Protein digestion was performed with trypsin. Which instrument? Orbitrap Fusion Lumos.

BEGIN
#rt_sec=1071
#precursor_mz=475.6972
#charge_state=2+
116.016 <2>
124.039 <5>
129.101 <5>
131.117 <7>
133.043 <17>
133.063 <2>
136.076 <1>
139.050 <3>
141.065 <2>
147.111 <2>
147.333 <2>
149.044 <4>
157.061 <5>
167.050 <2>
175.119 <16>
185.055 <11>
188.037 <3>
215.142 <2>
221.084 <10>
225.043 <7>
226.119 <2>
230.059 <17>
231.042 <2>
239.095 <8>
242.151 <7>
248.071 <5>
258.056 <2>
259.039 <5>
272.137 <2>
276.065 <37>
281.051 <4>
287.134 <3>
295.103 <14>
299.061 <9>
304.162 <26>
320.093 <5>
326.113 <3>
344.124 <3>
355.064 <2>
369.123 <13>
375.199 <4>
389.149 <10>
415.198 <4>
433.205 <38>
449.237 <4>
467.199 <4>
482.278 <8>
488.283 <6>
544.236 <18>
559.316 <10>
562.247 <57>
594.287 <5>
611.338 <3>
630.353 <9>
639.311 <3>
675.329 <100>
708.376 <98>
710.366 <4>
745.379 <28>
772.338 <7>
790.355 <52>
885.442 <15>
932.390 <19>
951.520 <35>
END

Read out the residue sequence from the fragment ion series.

Converting the precursor at m/z 475.6972 (2+) to neutral mass gives 949.380 Da.

y series, read from the C-terminus, starting from water plus a proton (19.018):
y1 175.119: +156.101 = R
y2 304.162: +129.043 = E
y3 433.205: +129.043 = E
y4 562.247: +129.042 = E
y5 675.329: +113.082 = L/I
y6 790.355: +115.026 = D
The last y ion falls 160.03 short of MH+, which corresponds to C(+57.02)

b ladder as read from the N-terminus, with a proton (1.007) as the base:
b2 276.065: +275.058 = possibly C(+57.02) + D
b3 389.149: +113.084 = L/I

Calculated mass 949.381 Da; matched peptide C[Carbamidomethyl]DLEEER. The mass differences alone cannot distinguish L from I.

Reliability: 0.99
Annotation:
133.043 a(1)
175.119 y(1)
248.071 a(2)
258.056 b(2)-H2O
276.065 b(2)
287.134 y(2)-NH3
304.162 y(2)
389.149 b(3)
415.198 y(3)-H2O
433.205 y(3)
544.236 y(4)-H2O
562.247 y(4)
675.329 y(5)
790.355 y(6)